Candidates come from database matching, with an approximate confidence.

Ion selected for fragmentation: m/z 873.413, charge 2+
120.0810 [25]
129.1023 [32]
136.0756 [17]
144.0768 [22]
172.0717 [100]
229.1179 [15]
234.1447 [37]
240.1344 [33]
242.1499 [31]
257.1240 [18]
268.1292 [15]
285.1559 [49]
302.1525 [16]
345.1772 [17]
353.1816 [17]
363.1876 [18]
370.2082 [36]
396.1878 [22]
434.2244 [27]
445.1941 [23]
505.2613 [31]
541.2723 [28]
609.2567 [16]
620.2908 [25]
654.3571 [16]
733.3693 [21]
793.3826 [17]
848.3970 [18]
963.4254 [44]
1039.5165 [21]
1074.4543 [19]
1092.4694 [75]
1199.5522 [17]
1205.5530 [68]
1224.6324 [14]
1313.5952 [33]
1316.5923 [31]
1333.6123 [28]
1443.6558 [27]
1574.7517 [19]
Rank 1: (carb)-QLQQLEDDLDAAESK
Est. probability: 90%
Explained intensity: 78%
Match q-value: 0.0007
From protein: Tropomyosin (NEMVEDRAFT_v1g237239, Q6S5G5)
Residues: 49-63
Precursor neutral mass: 1744.811 Da
Order not fixed by the main ion series: S14-K15
Fragment ions: y_1-H2O 129.1023, a_1 144.0768, b_1 172.0717, int. DL 229.1179, y_2 234.1447, int. LQ 242.1499, int. QQ 257.1240, b_2-NH3 268.1292, b_2 285.1559, y_3-H2O 345.1772, y_3 363.1876, int. LQQ 370.2082, b_3-NH3 396.1878, y_4 434.2244, y_5 505.2613, b_4 541.2723, y_6 620.2908, b_5 654.3571, y_7 733.3693, y_8 848.3970, y_9 963.4254, y_10-H2O 1074.4543, y_10 1092.4694, y_11 1205.5530, y_12-NH3 1316.5923, y_12 1333.6123, y_13-H2O 1443.6558, y_14 1574.7517

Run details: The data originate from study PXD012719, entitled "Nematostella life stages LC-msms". Taxonomy: Nematostella vectensis. The proteins had been digested by trypsin. What were the spectra measured on? Q Exactive. Fragments with a clear isotope pattern were recalculated as singly charged ions.